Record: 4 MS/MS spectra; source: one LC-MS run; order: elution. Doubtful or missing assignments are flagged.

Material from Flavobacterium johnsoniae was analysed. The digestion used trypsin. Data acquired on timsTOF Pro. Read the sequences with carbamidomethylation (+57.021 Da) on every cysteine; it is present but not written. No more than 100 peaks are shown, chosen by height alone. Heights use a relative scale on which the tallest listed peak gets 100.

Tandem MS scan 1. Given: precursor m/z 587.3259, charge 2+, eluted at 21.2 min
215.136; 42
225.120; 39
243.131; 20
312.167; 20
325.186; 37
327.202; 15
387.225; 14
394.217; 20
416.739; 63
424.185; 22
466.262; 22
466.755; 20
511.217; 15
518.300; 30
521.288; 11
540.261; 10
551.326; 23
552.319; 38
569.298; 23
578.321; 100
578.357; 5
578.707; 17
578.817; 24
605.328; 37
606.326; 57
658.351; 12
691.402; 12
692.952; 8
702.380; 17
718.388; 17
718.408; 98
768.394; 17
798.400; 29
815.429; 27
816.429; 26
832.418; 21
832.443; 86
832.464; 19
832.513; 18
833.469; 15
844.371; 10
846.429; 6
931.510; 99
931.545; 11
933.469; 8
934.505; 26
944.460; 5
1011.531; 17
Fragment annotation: 518.300 = y4, 605.328 = y5 +S, 718.408 = y6 +L, 832.443 = y7 +N, 931.510 = y8 +V, 466.262 = y8(2+), 243.131 = b2 +EL, 387.225 = y3-17, 815.429 = y7-17, 225.120 = b2-18, 551.326 = b5-18, 215.136 = a2, 578.321 = precursor-18(2+), 327.202 = internal-LVN, 578.817 = precursor-18(2+) 13C, 816.429 = y7-17 13C
Proposed sequence: ELVNLSNKEK (99%)
PTMs: none
Error: -2.4 ppm
Matched intensity: 53%

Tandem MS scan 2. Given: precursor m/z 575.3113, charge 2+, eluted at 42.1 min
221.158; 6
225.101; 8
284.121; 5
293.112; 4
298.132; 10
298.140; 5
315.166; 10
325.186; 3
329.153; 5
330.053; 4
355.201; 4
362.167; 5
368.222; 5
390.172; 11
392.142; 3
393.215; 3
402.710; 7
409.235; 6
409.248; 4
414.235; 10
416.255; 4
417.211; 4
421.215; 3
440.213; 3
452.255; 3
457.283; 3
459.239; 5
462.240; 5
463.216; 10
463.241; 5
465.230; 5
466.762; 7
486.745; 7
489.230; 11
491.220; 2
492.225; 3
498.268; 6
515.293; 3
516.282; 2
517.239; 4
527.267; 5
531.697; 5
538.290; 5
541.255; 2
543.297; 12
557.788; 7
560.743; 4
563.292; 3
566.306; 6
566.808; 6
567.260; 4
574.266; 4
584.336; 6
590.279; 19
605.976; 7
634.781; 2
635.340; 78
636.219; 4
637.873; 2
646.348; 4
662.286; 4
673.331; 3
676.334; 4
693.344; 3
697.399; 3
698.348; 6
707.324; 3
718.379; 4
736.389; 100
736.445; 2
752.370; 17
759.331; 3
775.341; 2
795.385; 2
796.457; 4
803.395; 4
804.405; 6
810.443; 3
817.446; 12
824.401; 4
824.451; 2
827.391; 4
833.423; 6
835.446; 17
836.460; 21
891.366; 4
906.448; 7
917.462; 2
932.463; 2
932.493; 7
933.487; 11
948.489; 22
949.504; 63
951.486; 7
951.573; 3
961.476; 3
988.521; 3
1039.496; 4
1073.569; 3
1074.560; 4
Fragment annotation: 409.248 = y3 +YVK, 538.290 = y4 +E, 635.340 = y5 +P, 736.389 = y6 +T, 835.446 = y7 +V, 949.504 = y8 +N, 315.166 = b3 +SLN, 414.235 = b4 +V, 718.379 = y6-18, 817.446 = y7-18, 932.463 = y8-17, 298.140 = b3-17, 566.306 = precursor-18(2+), 566.808 = precursor-17(2+), 293.112 = internal-EY
Proposed sequence: SLNVTPEYVK (99%)
PTMs: none
Error: +0.3 ppm
Matched intensity: 41%

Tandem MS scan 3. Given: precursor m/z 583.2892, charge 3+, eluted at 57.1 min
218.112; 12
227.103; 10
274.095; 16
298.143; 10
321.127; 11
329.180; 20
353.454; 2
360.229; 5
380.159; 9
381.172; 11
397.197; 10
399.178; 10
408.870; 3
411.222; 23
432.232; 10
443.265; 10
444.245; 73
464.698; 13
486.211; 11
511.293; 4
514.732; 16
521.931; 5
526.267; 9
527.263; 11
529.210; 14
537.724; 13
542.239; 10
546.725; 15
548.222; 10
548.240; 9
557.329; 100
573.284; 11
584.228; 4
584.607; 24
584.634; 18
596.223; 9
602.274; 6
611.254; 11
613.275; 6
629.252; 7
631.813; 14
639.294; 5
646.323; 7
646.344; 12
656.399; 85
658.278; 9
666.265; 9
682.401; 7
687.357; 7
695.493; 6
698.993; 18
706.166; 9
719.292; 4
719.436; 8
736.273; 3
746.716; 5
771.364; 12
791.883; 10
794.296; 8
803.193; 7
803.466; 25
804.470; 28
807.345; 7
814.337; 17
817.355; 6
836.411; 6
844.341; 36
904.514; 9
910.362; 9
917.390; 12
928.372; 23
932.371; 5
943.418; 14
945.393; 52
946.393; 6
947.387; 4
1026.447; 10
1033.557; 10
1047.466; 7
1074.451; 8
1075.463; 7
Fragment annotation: 444.245 = y4, 557.329 = y5 +L, 656.399 = y6 +V, 803.466 = y7 +F, 904.514 = y8 +T, 1033.557 = y9 +E, 399.178 = b3 +FNH, 658.278 = b5 +QM, 844.341 = b7 +GE, 945.393 = b8 +T, 329.180 = y3-18, 791.883 = y14-18(2+), 321.127 = b5-17(2+), 1074.451 = b9-18, 537.724 = b9-18(2+), 917.390 = a8, 227.103 = internal-PE, 360.229 = internal-FVL, 411.222 = internal-LPEA, 946.393 = b8 13C, 1075.463 = b9-18 13C
Proposed sequence: FNHQMGETFVLPEAK (50%); alternatively FNHQMGETFVIPEAK (50%)
The I/L forms fit the peaks equally well.

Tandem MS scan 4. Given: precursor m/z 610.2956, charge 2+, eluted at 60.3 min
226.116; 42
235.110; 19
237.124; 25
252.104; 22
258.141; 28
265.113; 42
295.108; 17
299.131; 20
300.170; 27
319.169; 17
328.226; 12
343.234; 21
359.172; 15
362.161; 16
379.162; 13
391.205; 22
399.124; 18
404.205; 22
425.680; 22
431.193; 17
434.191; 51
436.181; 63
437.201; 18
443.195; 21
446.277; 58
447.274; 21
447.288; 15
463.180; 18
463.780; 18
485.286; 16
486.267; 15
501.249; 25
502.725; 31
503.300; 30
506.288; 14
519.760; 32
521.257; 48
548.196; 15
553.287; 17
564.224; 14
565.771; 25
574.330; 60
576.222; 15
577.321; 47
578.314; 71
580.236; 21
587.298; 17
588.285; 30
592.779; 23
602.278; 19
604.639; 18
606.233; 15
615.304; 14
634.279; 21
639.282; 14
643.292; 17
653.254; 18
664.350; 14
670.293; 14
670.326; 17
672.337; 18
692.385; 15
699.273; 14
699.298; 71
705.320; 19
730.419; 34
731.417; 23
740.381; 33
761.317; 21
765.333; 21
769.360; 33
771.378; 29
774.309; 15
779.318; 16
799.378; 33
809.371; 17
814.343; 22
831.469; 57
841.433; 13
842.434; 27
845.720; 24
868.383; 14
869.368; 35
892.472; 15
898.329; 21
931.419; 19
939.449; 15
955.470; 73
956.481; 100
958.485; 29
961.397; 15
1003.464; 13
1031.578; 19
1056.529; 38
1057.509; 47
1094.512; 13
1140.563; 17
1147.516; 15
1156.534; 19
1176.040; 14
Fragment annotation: 446.277 = y3 +WLK, 577.321 = y4 +M, 740.381 = y5 +Y, 841.433 = y6 +T, 955.470 = y7 +N, 1056.529 = y8 +T, 265.113 = b2 +YT, 379.162 = b3 +N, 774.309 = b6 +TYM, 519.760 = y8-18(2+), 463.180 = b4-17, 237.124 = a2
Proposed sequence: YTNTYMWLK (99%)
PTMs: none
Error: +1.9 ppm
Matched intensity: 16%
Probable co-eluting peptide: HNFGENVSLTGVAGGTIR, 3+, precursor 610.31. Ions: 574.330 = y6, 730.419 = y8, 831.469 = y9, 1156.534 = b11